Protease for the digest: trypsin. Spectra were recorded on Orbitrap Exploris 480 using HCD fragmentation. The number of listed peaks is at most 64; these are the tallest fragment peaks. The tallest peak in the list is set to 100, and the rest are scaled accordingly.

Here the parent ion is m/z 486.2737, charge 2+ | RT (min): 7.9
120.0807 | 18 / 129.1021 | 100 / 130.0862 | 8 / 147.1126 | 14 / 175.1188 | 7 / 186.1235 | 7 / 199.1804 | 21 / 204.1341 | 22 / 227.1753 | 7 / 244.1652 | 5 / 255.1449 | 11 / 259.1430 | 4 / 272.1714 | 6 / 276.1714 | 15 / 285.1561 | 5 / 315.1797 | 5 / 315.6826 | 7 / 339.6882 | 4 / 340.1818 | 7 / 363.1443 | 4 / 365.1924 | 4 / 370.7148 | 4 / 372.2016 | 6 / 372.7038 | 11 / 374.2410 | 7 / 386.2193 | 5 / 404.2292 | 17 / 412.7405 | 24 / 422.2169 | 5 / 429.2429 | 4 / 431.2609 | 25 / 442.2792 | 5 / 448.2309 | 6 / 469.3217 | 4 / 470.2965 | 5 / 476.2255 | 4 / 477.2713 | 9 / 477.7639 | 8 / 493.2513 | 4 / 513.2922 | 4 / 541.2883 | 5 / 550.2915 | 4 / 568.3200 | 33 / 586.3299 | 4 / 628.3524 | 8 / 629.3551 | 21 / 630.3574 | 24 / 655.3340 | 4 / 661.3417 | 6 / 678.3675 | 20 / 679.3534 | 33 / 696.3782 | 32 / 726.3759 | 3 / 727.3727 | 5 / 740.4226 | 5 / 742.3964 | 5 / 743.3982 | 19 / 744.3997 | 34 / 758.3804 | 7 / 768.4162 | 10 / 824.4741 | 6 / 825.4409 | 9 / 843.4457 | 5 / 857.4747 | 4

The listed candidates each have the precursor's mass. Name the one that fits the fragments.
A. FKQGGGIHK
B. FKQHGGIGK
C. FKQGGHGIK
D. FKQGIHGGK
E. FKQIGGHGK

B fits best.

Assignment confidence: 99%
What each peak is:
m/z 120.0807: immonium F
m/z 129.1021: y1-H2O
m/z 130.0862: y1-NH3
m/z 147.1126: y1
m/z 186.1235: y2-H2O
m/z 204.1341: y2
m/z 259.1430: b2-NH3
m/z 276.1714: b2
m/z 285.1561: GGIG internal
m/z 340.1818: y7-NH3(2+)
m/z 365.1924: HGGI internal
m/z 374.2410: y4
m/z 386.2193: b3-H2O
m/z 404.2292: b3
m/z 412.7405: y8(2+)
m/z 431.2609: y5
m/z 477.2713: p-H2O(2+)
m/z 477.7639: p-NH3(2+)
m/z 513.2922: a4
m/z 541.2883: b4
m/z 568.3200: y6
m/z 655.3340: b6
m/z 679.3534: y7-NH3
m/z 696.3782: y7
m/z 740.4226: a7
m/z 768.4162: b7
m/z 824.4741: y8
m/z 825.4409: b8